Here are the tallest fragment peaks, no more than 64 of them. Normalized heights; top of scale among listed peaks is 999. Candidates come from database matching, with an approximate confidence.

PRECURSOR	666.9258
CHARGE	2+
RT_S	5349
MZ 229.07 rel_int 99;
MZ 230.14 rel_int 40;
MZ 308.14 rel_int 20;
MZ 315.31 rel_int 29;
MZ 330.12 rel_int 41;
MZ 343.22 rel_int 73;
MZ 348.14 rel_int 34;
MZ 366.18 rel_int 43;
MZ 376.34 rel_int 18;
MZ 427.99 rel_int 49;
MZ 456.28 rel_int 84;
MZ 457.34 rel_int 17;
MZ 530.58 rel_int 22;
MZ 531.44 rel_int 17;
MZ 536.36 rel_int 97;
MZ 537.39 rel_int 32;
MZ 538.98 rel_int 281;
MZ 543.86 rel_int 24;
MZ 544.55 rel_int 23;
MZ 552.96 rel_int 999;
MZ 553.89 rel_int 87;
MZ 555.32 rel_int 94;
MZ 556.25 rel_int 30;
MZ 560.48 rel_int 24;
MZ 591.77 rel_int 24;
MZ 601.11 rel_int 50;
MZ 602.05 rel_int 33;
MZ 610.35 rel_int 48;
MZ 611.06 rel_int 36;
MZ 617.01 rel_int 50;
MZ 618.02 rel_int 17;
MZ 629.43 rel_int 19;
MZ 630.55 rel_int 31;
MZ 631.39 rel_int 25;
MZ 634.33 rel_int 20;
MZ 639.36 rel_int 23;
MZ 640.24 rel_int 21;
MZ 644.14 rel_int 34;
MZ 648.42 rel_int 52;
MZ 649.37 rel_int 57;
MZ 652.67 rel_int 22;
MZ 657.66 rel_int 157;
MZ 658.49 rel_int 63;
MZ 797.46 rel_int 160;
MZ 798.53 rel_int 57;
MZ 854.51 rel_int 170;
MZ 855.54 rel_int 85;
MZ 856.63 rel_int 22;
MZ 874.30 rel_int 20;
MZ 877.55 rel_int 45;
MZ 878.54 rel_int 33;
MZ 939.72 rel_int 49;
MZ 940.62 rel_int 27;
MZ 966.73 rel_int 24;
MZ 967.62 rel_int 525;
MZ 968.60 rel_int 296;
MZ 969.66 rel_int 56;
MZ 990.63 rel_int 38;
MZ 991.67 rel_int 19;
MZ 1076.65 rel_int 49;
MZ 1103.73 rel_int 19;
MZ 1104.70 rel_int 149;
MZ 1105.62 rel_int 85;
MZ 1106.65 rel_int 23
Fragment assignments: 229.07 is y2 +PL, 366.18 is y3 +H, 536.36 is y5 +GL, 877.55 is y8 +VIE, 990.63 is y9 +I, 343.22 is b1 +[TMT6plex]-I, 456.28 is b2 +I, 555.32 is b3 +V, 797.46 is b5 +IE, 854.51 is b6 +G, 967.62 is b7 +L, 1104.70 is b8 +H, 552.96 is b8++, 348.14 is y3-H2O, 315.31 is a1, 1076.65 is a8, 657.66 is precursor-H2O++, 457.34 is b2 13C, 556.25 is b3 13C, 798.53 is b5 13C, 855.54 is b6 13C, 968.60 is b7 13C, 991.67 is y9 13C, 1105.62 is b8 13C
Potential peptides: {"[TMT6plex]-IIVIEGLHPL": "99%"}
Mods: a TMT 6/10/11-plex tag on the N-terminus
Formula: C61[13C]4H110N13[15N]O15
Error: -0.7 ppm
Explained intensity: 69%
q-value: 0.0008
Peptide ends: one end was not made by the enzyme
Stretches of unproven order: I4-E5, P9-L10

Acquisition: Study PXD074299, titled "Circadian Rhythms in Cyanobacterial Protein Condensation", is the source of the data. This one is from Synechococcus elongatus PCC 7942 = FACHB-805. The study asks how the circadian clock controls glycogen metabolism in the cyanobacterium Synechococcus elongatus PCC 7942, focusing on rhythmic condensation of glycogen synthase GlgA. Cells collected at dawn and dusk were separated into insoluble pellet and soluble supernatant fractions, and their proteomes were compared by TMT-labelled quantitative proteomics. The sample: strain: PCC 7942; time: dusk; extract: insoluble pellet fraction. The peptides result from digestion with trypsin. Measured on Orbitrap Fusion Lumos (CID). Fragment m/z values are accurate only to about 0.5.